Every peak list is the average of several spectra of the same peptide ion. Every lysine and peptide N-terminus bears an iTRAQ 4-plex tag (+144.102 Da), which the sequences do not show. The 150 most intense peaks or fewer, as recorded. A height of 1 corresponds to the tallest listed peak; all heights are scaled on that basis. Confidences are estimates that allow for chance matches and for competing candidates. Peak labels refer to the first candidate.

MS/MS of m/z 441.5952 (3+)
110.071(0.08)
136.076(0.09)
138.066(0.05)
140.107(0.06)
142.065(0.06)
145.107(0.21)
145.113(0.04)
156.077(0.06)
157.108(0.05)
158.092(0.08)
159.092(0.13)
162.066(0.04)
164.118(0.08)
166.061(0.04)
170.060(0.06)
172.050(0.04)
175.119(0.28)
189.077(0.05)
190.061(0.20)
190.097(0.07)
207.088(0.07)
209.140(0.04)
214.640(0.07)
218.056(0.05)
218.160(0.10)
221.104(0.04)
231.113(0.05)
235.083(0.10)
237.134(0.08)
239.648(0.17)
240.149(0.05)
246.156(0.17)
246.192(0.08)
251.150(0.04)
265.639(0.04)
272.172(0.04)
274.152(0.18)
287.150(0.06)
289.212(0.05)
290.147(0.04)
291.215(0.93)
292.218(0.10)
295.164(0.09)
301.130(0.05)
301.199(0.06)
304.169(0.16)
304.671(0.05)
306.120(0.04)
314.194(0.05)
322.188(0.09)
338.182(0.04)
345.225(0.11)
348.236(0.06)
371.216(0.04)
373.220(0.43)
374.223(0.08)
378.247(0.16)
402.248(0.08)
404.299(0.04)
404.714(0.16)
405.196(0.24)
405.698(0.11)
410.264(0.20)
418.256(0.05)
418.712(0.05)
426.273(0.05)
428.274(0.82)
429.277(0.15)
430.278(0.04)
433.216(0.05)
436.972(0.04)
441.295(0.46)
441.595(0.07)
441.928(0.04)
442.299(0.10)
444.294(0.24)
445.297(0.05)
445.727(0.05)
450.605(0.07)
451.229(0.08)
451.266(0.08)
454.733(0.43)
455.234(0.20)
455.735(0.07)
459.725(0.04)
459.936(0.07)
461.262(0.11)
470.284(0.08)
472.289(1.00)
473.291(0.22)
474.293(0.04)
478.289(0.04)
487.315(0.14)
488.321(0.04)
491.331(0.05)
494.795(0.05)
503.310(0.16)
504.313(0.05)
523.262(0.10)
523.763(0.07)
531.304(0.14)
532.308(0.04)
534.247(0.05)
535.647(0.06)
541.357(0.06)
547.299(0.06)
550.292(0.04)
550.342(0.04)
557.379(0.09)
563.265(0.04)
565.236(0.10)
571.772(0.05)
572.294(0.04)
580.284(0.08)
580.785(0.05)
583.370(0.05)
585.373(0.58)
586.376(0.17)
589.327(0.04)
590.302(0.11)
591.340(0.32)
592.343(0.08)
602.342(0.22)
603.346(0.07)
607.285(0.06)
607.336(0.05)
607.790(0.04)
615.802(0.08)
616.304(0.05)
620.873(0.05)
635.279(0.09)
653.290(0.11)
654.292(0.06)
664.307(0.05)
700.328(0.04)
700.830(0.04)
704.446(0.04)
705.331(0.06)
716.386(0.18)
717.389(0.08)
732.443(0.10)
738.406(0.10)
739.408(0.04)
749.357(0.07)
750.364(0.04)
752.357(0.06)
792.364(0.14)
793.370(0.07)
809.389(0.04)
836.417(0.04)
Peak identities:
110.071  imm H
136.076  imm Y
145.107  tag ion
214.640  y2++
246.156  a1
274.152  b1
291.215  y1
292.218  y1 iso1
301.130  int. YH
345.225  a2
373.220  b2
374.223  b2 iso1
410.264  y2-H2O
428.274  y2
429.277  y2 iso1
430.278  y2 iso2
441.595  parent+++
441.928  parent+++ iso1
444.294  a3
445.297  a3 iso1
472.289  b3
473.291  b3 iso1
474.293  b3 iso2
557.379  a4
585.373  b4
586.376  b4 iso1
591.340  y3
592.343  y3 iso1
704.446  a5
732.443  b5
738.406  y4
739.408  y4 iso1
Leading candidate: EVVIFYHK
Match confidence: near certain
Theoretical neutral mass: 1321.7638 Da
Intensity explained: 42%
Bonds covered: 7 of 7

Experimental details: The sample originates from Plasmodium falciparum. Fragmentation type: HCD.